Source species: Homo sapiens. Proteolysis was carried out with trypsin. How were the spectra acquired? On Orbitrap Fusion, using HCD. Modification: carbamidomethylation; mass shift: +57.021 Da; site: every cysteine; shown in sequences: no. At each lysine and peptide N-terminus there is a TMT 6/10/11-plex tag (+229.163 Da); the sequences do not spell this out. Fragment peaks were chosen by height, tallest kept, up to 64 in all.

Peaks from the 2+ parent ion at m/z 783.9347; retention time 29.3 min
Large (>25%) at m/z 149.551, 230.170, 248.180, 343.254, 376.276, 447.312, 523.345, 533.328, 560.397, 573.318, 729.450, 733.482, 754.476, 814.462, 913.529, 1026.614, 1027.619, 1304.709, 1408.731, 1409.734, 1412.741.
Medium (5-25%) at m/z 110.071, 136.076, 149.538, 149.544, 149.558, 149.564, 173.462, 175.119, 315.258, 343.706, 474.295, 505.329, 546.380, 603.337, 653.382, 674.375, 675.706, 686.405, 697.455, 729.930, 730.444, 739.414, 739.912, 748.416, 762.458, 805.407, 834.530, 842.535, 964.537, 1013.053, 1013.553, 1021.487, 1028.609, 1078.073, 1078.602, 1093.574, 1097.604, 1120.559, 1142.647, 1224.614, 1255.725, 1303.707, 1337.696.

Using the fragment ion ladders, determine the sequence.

The precursor m/z of 783.9347 at charge 2+ translates to a neutral mass of 1565.855 Da.

Reading from the C-terminal end, the y series starts at water plus a proton (19.018):
y2 447.312: +428.294 = tentatively A + K(+229.16), order unknown
y3 546.380: +99.068 = V
y5 762.458: +216.078 = tentatively D + T, or E + S, order unknown
y7 964.537: +202.079 = tentatively A + M, or T + T, order unknown
y8 1093.574: +129.037 = E
y9 1224.614: +131.040 = M
From the last y ion to the intact peptide (MH+): 342.25 = L/I with the terminal +229.16

b series, reading in from the N-terminus, initial value a proton (1.007):
b1 343.254: +342.247 = L/I with the terminal +229.16
b2 474.295: +131.041 = M
b3 603.337: +129.042 = E
b4 674.375: +71.038 = A
b5 805.407: +131.032 = M
b7 1021.487: +216.080 = tentatively D + T, or E + S, order unknown
b8 1120.559: +99.072 = V
The last b ion falls 428.29 short of MH+ minus water, which corresponds to tentatively A + K(+229.16), order unknown

Putting the steps together: LMEAM[216.080]V[428.294]. This is not a full sequence. L = Leu or Ile.

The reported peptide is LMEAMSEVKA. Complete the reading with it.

SE accounts for the 216.080 gap (calc. 216.075).
K[+229.1629]A accounts for the 428.294 gap (calc. 428.295).
Calculated mass 1565.856 Da; observed 1565.855 Da.

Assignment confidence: 0.99
Peak identities: intact tag at 230.170, y2 at 447.312, b1 at 343.254, y9 at 1224.614, b7 at 1021.487, b3 at 603.337, b9^2+i at 739.912, y7 at 964.537, b8 at 1120.559, y3 at 546.380, b9^2 at 739.414, b4 at 674.375, y8 at 1093.574, a1 at 315.258, b5 at 805.407, b2 at 474.295, y5 at 762.458